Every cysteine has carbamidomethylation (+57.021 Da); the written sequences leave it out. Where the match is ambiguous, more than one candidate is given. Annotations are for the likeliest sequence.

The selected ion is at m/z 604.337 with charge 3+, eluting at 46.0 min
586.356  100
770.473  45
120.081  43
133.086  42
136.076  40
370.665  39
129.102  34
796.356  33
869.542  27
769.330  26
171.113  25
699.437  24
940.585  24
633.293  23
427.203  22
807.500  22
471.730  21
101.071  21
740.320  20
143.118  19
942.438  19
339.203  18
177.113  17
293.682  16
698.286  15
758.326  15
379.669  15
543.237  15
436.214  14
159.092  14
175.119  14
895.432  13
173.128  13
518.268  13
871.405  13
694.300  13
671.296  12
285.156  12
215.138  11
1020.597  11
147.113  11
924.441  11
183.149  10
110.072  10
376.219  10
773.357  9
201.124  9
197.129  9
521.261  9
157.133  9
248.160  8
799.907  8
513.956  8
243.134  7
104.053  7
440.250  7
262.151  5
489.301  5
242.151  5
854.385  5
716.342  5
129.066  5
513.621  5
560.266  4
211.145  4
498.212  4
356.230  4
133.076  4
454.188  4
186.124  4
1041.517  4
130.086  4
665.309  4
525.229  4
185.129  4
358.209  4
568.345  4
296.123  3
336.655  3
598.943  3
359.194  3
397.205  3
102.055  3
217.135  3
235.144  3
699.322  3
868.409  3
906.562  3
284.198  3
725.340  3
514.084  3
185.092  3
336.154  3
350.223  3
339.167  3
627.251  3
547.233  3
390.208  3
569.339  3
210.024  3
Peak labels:
147.113 → y1
248.160 → y2
376.219 → y3
489.301 → y4
586.356 → y5
293.682 → y5(2+)
699.437 → y6
350.223 → y6(2+)
770.473 → y7
869.542 → y8
940.585 → y9
185.092 → b2
543.237 → b6
671.296 → b7
758.326 → b8
871.405 → b9
942.438 → b10
1041.517 → b11
129.102 → y1-18
130.086 → y1-17
358.209 → y3-18
359.194 → y3-17
568.345 → y5-18
569.339 → y5-17
296.123 → b3-18
454.188 → b5-18
525.229 → b6-18
740.320 → b8-18
854.385 → b9-17
924.441 → b10-18
242.151 → AVA internal
284.198 → LAV internal
339.203 → PLQ internal
440.250 → PLQT internal
101.071 → Imm-Q
102.055 → Imm-E
Rank 1: PSESAAQSLAVALPLQTK (0.99)
Mods: none | Elemental formula: C79H135N21O27 | Theoretical neutral mass: 1809.9836 Da | Bond coverage: 13 of 17 | Taxon: Homo sapiens

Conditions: The sample was taken from Homo sapiens. Experimental condition: strain: HEK293T; medium: DMEM with 10% fetal calf serum and 2 mM glutamine; method: Q Exactive, HCD, label-free. Frag. method: HCD.